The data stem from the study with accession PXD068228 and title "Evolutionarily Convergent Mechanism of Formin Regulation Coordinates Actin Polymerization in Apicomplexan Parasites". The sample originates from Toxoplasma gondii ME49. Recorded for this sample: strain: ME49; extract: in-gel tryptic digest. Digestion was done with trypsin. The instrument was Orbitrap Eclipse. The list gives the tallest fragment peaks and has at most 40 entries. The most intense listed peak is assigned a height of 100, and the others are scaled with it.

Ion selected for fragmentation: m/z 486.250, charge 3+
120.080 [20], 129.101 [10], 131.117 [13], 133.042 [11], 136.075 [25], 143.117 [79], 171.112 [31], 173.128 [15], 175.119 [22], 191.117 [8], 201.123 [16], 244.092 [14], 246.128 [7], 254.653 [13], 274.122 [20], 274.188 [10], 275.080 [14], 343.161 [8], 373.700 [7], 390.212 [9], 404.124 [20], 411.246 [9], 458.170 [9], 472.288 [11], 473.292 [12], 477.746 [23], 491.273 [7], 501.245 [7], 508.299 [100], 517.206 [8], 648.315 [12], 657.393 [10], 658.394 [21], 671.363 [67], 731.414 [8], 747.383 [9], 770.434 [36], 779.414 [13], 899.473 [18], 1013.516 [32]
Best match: AVLC[+57.0215]NEVYPHVR
Confidence: confident
Modifications: carbamidomethylation on C4
Chemical formula: C64H101N19O18S
Backbone bonds with an ion: 9 of 11
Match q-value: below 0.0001
Precursor neutral mass: 1455.728 Da
Order not shown by the fragments: A1-V2, L3-C4
Peak identities:
175.119  y(1)
274.188  y(2)
411.246  y(3)
508.299  y(4)
254.653  y(4)^2
671.363  y(5)
770.434  y(6)
899.473  y(7)
1013.516  y(8)
171.112  b(2)
491.273  y(4)-NH3
143.117  a(2)
244.092  internal-NE
246.128  internal-LC[+57.0215]-CO
274.122  internal-LC[+57.0215]
275.080  internal-C[+57.0215]N
343.161  internal-NEV
404.124  internal-C[+57.0215]NE
517.206  internal-LC[+57.0215]NE
133.042  immonium C(cam)
136.075  immonium Y